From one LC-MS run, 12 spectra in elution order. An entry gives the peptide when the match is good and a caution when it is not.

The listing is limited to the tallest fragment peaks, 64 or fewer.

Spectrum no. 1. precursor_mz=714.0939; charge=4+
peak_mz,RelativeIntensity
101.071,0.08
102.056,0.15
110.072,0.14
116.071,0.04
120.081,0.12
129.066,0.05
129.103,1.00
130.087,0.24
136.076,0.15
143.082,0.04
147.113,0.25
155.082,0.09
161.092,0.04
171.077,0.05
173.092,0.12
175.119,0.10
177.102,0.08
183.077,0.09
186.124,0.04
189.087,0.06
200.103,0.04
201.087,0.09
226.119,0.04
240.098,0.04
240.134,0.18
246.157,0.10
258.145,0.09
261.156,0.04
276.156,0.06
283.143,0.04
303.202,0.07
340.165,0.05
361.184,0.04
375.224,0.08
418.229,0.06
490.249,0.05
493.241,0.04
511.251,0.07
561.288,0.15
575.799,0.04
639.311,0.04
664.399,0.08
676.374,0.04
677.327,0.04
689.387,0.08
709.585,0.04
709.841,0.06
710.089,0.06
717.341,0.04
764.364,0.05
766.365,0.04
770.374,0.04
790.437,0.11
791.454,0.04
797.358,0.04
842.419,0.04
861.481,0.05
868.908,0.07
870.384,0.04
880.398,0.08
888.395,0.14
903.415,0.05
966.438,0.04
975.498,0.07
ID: EAEKAQQSYERLDNDTNATKADVEK
Confidence in the match: good, 90%
Molecular formula: C117H189N35O48 | Error: +1.4 ppm | Backbone bonds with an ion: 11 of 24 | Protein: Formin-binding protein 1-like (FNBP1L, Q5T0N5)
Peak identities: 147.113 y_1 +K; 276.156 y_2 +E; 375.224 y_3 +V; 490.249 y_4 +D; 561.288 y_5 +A; 689.387 y_6 +K; 790.437 y_7 +T; 861.481 y_8 +A; 975.498 y_9 +N; 201.087 b_2 +EA; 717.341 b_12++; 129.103 y_1-H2O; 130.087 y_1-NH3; 258.145 y_2-H2O; 183.077 b_2-H2O; 511.251 b_5-H2O; 639.311 b_6-H2O; 766.365 b_13-NH3++; 880.398 b_15-H2O++; 102.056 a_1; 173.092 a_2; 709.585 parent-H2O++++; 709.841 parent-NH3++++; 101.071 Imm-Q; 136.076 Imm-Y; 710.089 parent-NH3++++ isotope

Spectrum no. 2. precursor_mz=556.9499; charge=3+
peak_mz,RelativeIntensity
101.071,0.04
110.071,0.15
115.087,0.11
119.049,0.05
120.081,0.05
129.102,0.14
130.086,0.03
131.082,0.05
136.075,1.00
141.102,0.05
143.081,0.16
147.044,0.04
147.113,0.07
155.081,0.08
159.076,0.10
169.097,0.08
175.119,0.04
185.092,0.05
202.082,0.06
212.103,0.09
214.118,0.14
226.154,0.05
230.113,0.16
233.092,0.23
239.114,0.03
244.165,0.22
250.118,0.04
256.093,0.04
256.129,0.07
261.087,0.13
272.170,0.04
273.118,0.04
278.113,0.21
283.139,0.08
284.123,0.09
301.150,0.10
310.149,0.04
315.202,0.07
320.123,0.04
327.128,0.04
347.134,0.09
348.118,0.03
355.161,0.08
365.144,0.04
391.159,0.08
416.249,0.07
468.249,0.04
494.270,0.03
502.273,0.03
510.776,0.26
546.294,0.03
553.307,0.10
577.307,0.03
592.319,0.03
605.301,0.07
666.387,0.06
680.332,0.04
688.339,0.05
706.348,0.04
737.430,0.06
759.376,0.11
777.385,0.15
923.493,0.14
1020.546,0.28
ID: YNSAAAAPGEALHTAPK
Confidence in the match: firm, 99%
Molecular formula: C73H113N21O24 | Error: +0.7 ppm | Backbone bonds with an ion: 12 of 16 | Protein: Iroquois-class homeodomain protein IRX-2 (IRX2, Q9BZI1)
Peak identities: 147.113 y_1 +K; 244.165 y_2 +P; 315.202 y_3 +A; 416.249 y_4 +T; 553.307 y_5 +H; 666.387 y_6 +L; 737.430 y_7 +A; 923.493 y_9 +GE; 1020.546 y_10 +P; 510.776 y_10++; 546.294 y_11++ +A; 278.113 b_2 +YN; 365.144 b_3 +S; 129.102 y_1-H2O; 130.086 y_1-NH3; 226.154 y_2-H2O; 261.087 b_2-NH3; 347.134 b_3-H2O; 348.118 b_3-NH3; 250.118 a_2; 115.087 int(AA-CO); 131.082 int(SA-CO); 141.102 int(AP-CO); 143.081 int(AA); 155.081 int(PG); 159.076 int(SA); 169.097 int(AP); 202.082 int(NS); 212.103 int(SAA-H2O); 214.118 int(AAA); 230.113 int(SAA); 239.114 int(HT); 273.118 int(NSA); 284.123 int(PGE); 301.150 int(SAAA); 310.149 int(HTA); 355.161 int(APGE); 605.301 int(PGEALH); 110.071 Imm-H; 136.075 Imm-Y

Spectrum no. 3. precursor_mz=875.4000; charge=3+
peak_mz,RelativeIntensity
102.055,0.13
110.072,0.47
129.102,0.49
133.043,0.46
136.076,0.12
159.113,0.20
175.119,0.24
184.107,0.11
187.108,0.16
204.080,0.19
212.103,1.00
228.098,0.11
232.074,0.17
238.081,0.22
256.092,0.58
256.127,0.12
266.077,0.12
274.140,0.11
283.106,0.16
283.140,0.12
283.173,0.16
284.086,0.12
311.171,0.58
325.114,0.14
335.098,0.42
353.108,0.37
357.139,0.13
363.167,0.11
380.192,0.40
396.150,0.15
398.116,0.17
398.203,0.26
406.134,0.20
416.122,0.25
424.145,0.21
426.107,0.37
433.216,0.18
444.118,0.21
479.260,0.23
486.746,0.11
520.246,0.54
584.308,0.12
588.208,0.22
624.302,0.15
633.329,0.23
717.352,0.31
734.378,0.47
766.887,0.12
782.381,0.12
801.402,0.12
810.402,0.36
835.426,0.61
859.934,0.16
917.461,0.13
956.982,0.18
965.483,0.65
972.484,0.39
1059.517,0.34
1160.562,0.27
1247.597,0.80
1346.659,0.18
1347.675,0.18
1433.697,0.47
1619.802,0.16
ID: [+43.0058]-M[+15.9949]SGEC[+57.0215]APNVSVSVSTSHTTISGGGSR
Confidence in the match: good, 90%
Molecular formula: C102H170N34O43S2 | Error: +6.8 ppm | Backbone bonds with an ion: 17 of 25 | Protein: Keratin, type II cytoskeletal 1 (KRT1, P04264)
Peak identities: 175.119 y_1 +R; 433.216 y_5; 520.246 y_6 +S; 633.329 y_7 +I; 734.378 y_8 +T; 835.426 y_9 +T; 972.484 y_10 +H; 486.746 y_10++; 1059.517 y_11 +S; 1160.562 y_12 +T; 1247.597 y_13 +S; 624.302 y_13++; 1346.659 y_14 +V; 1433.697 y_15 +S; 717.352 y_15++; 766.887 y_16++ +V; 1619.802 y_17 +S; 810.402 y_17++; 859.934 y_18++ +V; 965.483 y_20++ +PN; 335.098 b_3 +[+43.0058]-M[+15.9949]SG; 801.402 y_17-H2O++; 159.113 int(VS-CO); 184.107 int(PN-CO); 187.108 int(VS); 204.080 int(C[+57.0215]A-CO); 212.103 int(PN); 232.074 int(C[+57.0215]A); 256.127 int(SVS-H2O); 274.140 int(SVS); 283.140 int(APN); 311.171 int(PNV); 398.203 int(PNVS); 102.055 Imm-E; 110.072 Imm-H; 133.043 Imm-C(cam)

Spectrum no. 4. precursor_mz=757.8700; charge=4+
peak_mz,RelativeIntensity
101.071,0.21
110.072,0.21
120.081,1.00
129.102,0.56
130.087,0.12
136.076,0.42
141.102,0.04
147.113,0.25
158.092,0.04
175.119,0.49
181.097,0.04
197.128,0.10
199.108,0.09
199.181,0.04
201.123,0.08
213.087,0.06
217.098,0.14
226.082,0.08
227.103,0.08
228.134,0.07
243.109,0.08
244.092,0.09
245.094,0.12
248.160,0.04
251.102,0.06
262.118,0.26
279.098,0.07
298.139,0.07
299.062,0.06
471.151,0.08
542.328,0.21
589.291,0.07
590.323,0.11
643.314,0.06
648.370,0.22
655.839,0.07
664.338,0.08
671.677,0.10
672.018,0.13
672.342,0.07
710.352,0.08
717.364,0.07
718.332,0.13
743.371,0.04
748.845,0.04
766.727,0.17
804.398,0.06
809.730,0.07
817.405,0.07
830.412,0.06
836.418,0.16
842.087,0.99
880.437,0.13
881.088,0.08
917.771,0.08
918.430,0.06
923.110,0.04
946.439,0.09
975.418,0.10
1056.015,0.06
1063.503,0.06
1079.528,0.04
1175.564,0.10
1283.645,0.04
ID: FNQDPEAVDEDRSTEPDRLQVFHKR
Confidence in the match: good, 90%
Molecular formula: C129H198N40O45 | Error: +2.4 ppm | Backbone bonds with an ion: 10 of 24 | Protein: Arginyl-tRNA--protein transferase 1 (ATE1, O95260)
Peak identities: 175.119 y_1 +R; 542.328 y_8++; 648.370 y_10++ +PD; 590.323 y_14+++; 671.677 y_16+++ +ED; 766.727 y_19+++ +AVD; 809.730 y_20+++ +E; 842.087 y_21+++ +P; 880.437 y_22+++ +D; 923.110 y_23+++ +Q; 262.118 b_2 +FN; 158.092 y_1-NH3; 1056.015 y_17-NH3++; 245.094 b_2-NH3; 199.108 int(PE-CO); 213.087 int(DP); 227.103 int(PE); 228.134 int(QV); 243.109 int(NQ); 244.092 int(QD); 298.139 int(PEA); 101.071 Imm-Q; 110.072 Imm-H; 120.081 Imm-F

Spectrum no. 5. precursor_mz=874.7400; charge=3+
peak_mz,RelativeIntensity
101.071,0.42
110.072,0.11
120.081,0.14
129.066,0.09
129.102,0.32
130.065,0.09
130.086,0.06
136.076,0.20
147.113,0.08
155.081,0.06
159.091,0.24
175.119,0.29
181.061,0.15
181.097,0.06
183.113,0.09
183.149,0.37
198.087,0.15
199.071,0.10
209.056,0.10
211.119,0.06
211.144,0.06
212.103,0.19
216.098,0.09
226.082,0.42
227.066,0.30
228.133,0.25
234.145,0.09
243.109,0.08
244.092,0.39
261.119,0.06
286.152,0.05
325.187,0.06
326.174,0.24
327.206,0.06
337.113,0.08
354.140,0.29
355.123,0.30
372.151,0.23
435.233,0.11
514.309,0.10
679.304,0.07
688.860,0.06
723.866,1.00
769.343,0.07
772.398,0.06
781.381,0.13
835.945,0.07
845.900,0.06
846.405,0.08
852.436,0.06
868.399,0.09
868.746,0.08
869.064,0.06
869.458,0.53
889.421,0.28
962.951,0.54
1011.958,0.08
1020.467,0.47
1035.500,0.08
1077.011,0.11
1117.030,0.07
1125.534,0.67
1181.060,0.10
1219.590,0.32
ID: QDQPIDFSEDARPSPC[+57.0215]YQLAQR at M+1
Confidence in the match: good, 90%
Molecular formula: C111H169N33O39S | Backbone bonds with an ion: 12 of 21 | Protein: Large ribosomal subunit protein mL38 (MRPL38, Q96DV4)
Peak identities: 175.119 y_1 +R; 1035.500 y_8; 1219.590 y_10 +PS; 723.866 y_12++ +AR; 781.381 y_13++ +D; 845.900 y_14++ +E; 889.421 y_15++ +S; 962.951 y_16++ +F; 1020.467 y_17++ +D; 1077.011 y_18++ +I; 1125.534 y_19++ +P; 244.092 b_2 +QD; 372.151 b_3 +Q; 286.152 y_2-NH3; 1011.958 y_17-NH3++; 1117.030 y_19-NH3++; 1181.060 y_20-NH3++; 226.082 b_2-H2O; 227.066 b_2-NH3; 354.140 b_3-H2O; 355.123 b_3-NH3; 679.304 b_6-H2O; 101.071 a_1; 216.098 a_2; 868.399 parent-H2O+++; 183.149 int(PI-CO); 211.144 int(PI); 326.174 int(PID); 120.081 Imm-F; 136.076 Imm-Y; 846.405 y_14++ isotope

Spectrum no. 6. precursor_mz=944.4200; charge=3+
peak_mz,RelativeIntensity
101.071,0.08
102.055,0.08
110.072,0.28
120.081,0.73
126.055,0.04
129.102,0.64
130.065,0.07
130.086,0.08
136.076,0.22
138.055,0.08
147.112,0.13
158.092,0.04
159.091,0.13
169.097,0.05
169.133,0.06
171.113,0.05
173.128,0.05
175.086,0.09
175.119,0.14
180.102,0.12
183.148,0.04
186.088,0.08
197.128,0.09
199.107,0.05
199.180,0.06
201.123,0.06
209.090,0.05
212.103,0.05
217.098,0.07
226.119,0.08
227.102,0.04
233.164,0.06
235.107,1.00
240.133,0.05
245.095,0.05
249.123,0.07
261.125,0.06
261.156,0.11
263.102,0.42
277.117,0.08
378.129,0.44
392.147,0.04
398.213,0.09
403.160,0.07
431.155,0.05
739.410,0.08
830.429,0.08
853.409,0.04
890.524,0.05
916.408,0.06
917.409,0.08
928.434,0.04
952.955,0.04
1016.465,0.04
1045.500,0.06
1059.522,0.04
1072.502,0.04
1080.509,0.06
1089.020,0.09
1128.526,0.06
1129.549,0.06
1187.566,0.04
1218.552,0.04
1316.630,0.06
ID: DFDFESANAQFNKEEIDREFHNK at M+1
Confidence in the match: fair, 80%
Competing matches: DFDFESAN[+0.9840]AQFNKEEIDREFHNK (speculative, 5%)
Deamidation and a 13C precursor both add about 1 Da.
Protein: Protein LSM14 homolog A (LSM14A, Q8ND56)
Peak identities (first sequence): 147.112 y_1 +K; 261.156 y_2 +N; 398.213 y_3 +H; 830.429 y_6 +REF; 1187.566 y_9 +EID; 1316.630 y_10 +E; 853.409 y_13++ +FNK; 952.955 y_15++ +AQ; 1045.500 y_17++ +AN; 1089.020 y_18++ +S; 263.102 b_2 +DF; 378.129 b_3 +D; 129.102 y_1-H2O; 130.086 y_1-NH3; 928.434 y_7-NH3; 1080.509 y_18-NH3++; 1218.552 y_20-NH3++; 245.095 b_2-H2O; 235.107 a_2; 158.092 int(AN-CO); 186.088 int(AN); 249.123 int(FE-CO); 277.117 int(FE); 392.147 int(DFE); 101.071 Imm-Q; 102.055 Imm-E; 110.072 Imm-H; 120.081 Imm-F

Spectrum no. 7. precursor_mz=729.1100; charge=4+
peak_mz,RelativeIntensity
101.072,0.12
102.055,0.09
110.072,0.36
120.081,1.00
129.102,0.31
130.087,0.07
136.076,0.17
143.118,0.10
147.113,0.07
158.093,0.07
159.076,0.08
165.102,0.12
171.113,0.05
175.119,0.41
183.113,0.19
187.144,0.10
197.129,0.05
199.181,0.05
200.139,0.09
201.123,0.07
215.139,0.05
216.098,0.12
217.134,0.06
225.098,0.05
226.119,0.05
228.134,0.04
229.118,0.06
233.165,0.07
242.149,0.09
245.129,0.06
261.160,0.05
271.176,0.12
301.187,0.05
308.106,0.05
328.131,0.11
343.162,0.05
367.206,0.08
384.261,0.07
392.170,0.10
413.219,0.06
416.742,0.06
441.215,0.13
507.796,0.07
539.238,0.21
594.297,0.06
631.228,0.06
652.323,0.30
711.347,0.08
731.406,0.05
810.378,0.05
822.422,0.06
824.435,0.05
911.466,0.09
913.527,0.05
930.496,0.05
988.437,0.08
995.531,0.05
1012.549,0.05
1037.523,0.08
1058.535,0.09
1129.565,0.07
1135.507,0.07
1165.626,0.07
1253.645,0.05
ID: FC[+57.0215]ADHPFLFFIQHSKTNGILFC[+57.0215]GR at M+1
Confidence in the match: good, 90%
Molecular formula: C135H194N36O33S2 | Backbone bonds with an ion: 11 of 23 | Protein: Serpin B6 (SERPINB6, P35237)
Peak identities: 175.119 y_1 +R; 392.170 y_3 +C[+57.0215]G; 539.238 y_4 +F; 652.323 y_5 +L; 822.422 y_7 +GI; 1037.523 y_9 +TN; 1165.626 y_10 +K; 308.106 b_2 +FC[+57.0215]; 631.228 b_5 +ADH; 988.437 b_8 +PFL; 1135.507 b_9 +F; 158.093 y_1-NH3; 143.118 int(GI-CO); 171.113 int(GI); 216.098 int(TN); 217.134 int(PF-CO); 225.098 int(HS); 233.165 int(FL-CO); 242.149 int(IQ); 245.129 int(PF); 261.160 int(FL); 101.072 Imm-Q; 110.072 Imm-H; 120.081 Imm-F

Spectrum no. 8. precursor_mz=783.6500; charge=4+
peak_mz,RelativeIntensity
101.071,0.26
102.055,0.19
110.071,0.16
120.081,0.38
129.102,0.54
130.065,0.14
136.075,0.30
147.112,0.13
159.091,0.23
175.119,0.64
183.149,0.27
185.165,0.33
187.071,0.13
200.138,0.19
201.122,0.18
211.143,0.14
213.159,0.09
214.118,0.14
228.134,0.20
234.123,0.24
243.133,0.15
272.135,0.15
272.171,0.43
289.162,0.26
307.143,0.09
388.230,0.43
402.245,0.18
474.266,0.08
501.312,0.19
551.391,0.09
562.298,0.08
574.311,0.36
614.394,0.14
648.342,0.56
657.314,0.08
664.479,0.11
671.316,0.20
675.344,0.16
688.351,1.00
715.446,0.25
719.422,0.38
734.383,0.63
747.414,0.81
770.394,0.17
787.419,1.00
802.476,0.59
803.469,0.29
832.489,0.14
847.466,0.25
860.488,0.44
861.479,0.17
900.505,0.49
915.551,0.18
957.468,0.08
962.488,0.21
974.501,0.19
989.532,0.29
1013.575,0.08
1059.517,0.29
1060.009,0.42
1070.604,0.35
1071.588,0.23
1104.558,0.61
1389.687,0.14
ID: RYTLNVLEDLGDGQKAN[+0.9840]DDIIVNWVNR
Confidence in the match: tentative, 50%
Competing matches: RYTLNVLEDLGDGQ[+0.9840]KANDDIIVNWVNR (speculative, 30%); RYTLNVLEDLGDGQKANDDIIVNWVNR at M+1 (speculative, 20%)
Protein: Plastin-3 (PLS3, P13797)
Peak identities (first sequence): 175.119 y_1 +R; 289.162 y_2 +N; 388.230 y_3 +V; 574.311 y_4 +W; 688.351 y_5 +N; 787.419 y_6 +V; 900.505 y_7 +I; 1013.575 y_8 +I; 648.342 b_5; 747.414 b_6 +V; 860.488 b_7 +L; 989.532 b_8 +E; 1104.558 b_9 +D; 1389.687 b_12 +LGD; 1060.009 b_19++; 272.135 y_2-NH3; 671.316 y_5-NH3; 770.394 y_6-NH3; 719.422 a_6; 185.165 int(VL-CO); 187.071 int(AN[+0.9840]); 200.138 int(KA); 213.159 int(VL); 214.118 int(NV); 228.134 int(LN); 243.133 int(LE); 101.071 Imm-Q; 102.055 Imm-E; 136.075 Imm-Y; 159.091 Imm-W

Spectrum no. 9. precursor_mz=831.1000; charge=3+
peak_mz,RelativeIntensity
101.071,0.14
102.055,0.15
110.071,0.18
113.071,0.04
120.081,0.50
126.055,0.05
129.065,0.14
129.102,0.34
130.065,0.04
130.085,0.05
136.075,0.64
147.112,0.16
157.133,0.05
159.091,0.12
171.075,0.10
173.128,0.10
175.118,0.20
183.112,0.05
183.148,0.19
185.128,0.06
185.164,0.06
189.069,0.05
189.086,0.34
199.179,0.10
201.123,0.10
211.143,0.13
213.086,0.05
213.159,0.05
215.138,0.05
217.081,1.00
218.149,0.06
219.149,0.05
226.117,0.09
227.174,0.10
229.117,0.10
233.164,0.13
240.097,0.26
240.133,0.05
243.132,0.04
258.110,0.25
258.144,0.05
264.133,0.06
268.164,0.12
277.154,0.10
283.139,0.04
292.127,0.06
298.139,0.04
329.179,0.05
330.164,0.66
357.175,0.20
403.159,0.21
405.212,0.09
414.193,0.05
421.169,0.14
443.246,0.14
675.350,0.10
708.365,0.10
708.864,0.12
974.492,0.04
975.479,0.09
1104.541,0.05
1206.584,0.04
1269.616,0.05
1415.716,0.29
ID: SELLVEQYLPLTEEELEKEAK at M+1
Confidence in the match: good, 90%
Molecular formula: C111H180N24O40 | Backbone bonds with an ion: 7 of 20 | Protein: Perilipin-2 (PLIN2, Q99541)
Peak identities: 147.112 y_1 +K; 218.149 y_2 +A; 1104.541 y_9; 1415.716 y_12 +PLT; 708.365 y_12++; 217.081 b_2 +SE; 330.164 b_3 +L; 443.246 b_4 +L; 129.102 y_1-H2O; 130.085 y_1-NH3; 201.123 y_2-NH3; 329.179 y_3-H2O; 189.086 a_2; 357.175 int(VEQ); 403.159 int(EQY-H2O); 405.212 int(QYL); 421.169 int(EQY); 101.071 Imm-Q; 102.055 Imm-E; 136.075 Imm-Y; 708.864 y_12++ isotope

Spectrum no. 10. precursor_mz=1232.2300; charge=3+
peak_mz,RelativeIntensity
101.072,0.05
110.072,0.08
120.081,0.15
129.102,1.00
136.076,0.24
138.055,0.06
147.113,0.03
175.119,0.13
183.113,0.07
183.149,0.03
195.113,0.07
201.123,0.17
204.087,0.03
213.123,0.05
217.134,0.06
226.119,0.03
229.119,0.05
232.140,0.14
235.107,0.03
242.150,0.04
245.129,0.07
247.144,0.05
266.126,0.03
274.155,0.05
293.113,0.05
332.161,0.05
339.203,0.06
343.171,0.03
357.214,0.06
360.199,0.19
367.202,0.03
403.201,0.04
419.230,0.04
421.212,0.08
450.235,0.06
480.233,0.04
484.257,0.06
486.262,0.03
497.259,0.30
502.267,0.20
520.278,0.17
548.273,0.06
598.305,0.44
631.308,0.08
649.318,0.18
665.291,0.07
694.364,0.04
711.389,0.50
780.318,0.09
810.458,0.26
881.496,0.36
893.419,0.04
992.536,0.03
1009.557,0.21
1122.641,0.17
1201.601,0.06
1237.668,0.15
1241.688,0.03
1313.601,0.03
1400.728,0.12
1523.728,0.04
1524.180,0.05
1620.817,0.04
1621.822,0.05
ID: EVKYEPFSFADDIGSN[+0.9840]NC[+57.0215]GYYDLQAVLTHQGR
Confidence in the match: tentative, 55%
Competing matches: EVKYEPFSFADDIGSNN[+0.9840]C[+57.0215]GYYDLQAVLTHQGR (speculative, 35%); EVKYEPFSFADDIGSNNC[+57.0215]GYYDLQAVLTHQGR at M+1 (speculative, 10%)
Protein: Ubiquitin carboxyl-terminal hydrolase 14 (USP14, P54578)
Peak identities (first sequence): 175.119 y_1 +R; 232.140 y_2 +G; 360.199 y_3 +Q; 497.259 y_4 +H; 598.305 y_5 +T; 711.389 y_6 +L; 810.458 y_7 +V; 881.496 y_8 +A; 1009.557 y_9 +Q; 1122.641 y_10 +L; 1237.668 y_11 +D; 1400.728 y_12 +Y; 1620.817 y_14 +GY; 229.119 b_2 +EV; 357.214 b_3 +K; 520.278 b_4 +Y; 649.318 b_5 +E; 1313.601 b_11; 343.171 y_3-NH3; 480.233 y_4-NH3; 694.364 y_6-NH3; 992.536 y_9-NH3; 339.203 b_3-H2O; 502.267 b_4-H2O; 631.308 b_5-H2O; 201.123 a_2; 217.134 int(PF-CO); 235.107 int(FS); 242.150 int(LQ); 245.129 int(PF); 266.126 int(HQ); 293.113 int(YE); 332.161 int(PFS); 403.201 int(KYE-H2O); 421.212 int(KYE); 665.291 int(PFSFAD); 101.072 Imm-Q; 110.072 Imm-H; 120.081 Imm-F; 136.076 Imm-Y; 1621.822 y_14 isotope

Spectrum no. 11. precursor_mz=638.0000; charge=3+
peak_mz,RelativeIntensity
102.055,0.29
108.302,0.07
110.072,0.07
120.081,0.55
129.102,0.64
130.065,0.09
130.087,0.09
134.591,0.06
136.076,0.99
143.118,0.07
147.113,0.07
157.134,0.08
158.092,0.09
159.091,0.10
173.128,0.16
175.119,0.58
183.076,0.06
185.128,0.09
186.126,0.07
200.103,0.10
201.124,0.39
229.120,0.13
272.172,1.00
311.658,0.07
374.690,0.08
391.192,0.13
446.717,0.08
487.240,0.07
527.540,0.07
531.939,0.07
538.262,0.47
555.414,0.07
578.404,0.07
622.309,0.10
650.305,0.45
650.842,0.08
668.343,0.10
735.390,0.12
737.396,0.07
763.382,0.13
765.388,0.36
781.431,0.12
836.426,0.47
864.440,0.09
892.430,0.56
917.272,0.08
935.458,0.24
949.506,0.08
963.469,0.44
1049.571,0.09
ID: RGSWYIEALAQVFSER
Confidence in the match: good, 90%
Molecular formula: C87H130N24O25 | Error: +7.5 ppm | Backbone bonds with an ion: 10 of 15 | Protein: Caspase-2 (CASP2, P42575)
Peak identities: 175.119 y_1 +R; 391.192 y_3 +SE; 538.262 y_4 +F; 765.388 y_6 +QV; 836.426 y_7 +A; 949.506 y_8 +L; 487.240 b_4; 650.305 b_5 +Y; 763.382 b_6 +I; 892.430 b_7 +E; 446.717 b_7++; 963.469 b_8 +A; 158.092 y_1-NH3; 374.690 y_6-NH3++; 622.309 a_5; 735.390 a_6; 864.440 a_7; 157.134 int(AL-CO); 185.128 int(AL); 200.103 int(AQ); 102.055 Imm-E; 120.081 Imm-F; 136.076 Imm-Y; 159.091 Imm-W

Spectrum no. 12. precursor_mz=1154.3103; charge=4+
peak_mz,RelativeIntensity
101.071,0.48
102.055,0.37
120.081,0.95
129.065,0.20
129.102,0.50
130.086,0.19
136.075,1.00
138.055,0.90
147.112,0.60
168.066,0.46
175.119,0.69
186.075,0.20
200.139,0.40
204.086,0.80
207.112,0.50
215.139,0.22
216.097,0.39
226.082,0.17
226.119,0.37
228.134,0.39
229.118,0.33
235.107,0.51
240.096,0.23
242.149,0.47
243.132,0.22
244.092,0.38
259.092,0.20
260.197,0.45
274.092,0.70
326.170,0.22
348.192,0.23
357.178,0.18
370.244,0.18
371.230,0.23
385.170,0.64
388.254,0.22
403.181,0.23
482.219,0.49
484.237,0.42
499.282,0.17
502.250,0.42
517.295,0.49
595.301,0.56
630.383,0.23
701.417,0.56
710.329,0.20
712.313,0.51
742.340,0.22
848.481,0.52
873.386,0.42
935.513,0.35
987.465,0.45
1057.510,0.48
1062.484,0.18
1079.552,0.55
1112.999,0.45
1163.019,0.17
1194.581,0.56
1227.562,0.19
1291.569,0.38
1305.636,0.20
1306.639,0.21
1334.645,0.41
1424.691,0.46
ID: SFILEEHMDKINSC[+57.0215]FSANTVEEIIENLQQDGSSFALEQLK
Confidence in the match: good, 90%
Molecular formula: C200H313N51O70S2 | Error: +3.9 ppm | Backbone bonds with an ion: 16 of 39 | Protein: 3-hydroxyisobutyryl-CoA hydrolase, mitochondrial (HIBCH, Q6NVY1)
Peak identities: 147.112 y_1 +K; 260.197 y_2 +L; 388.254 y_3 +Q; 517.295 y_4 +E; 630.383 y_5 +L; 701.417 y_6 +A; 848.481 y_7 +F; 935.513 y_8 +S; 1079.552 y_10 +GS; 1194.581 y_11 +D; 235.107 b_2 +SF; 348.192 b_3 +I; 987.465 b_8; 1062.484 b_18++; 1112.999 b_19++ +T; 742.340 b_19+++; 1291.569 b_22++ +VEE; 129.102 y_1-H2O; 130.086 y_1-NH3; 370.244 y_3-H2O; 371.230 y_3-NH3; 499.282 y_4-H2O; 1305.636 y_12-NH3; 207.112 a_2; 357.178 int(IEN); 101.071 Imm-Q; 102.055 Imm-E; 120.081 Imm-F; 1306.639 y_12-NH3 isotope

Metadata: Species of origin: Homo sapiens. Breast tumor biopsy proteomes were interpreted against reference proteome profiles of primary mammary fibroblasts (quiescent, TGFβ- or IL-1β-treated) and of a breast carcinoma cell line. This dataset holds the reference profile of untreated ZR-75-1 breast cancer cells, cytoplasmic fraction, analysed by label-free shotgun proteomics. Conditions of this sample: strain: ZR-75-1; material: cultured breast cancer cells; health: breast carcinoma cell line; method: label-free LC-MS/MS, Q Exactive. Protease used: trypsin. Fragmentation type: HCD.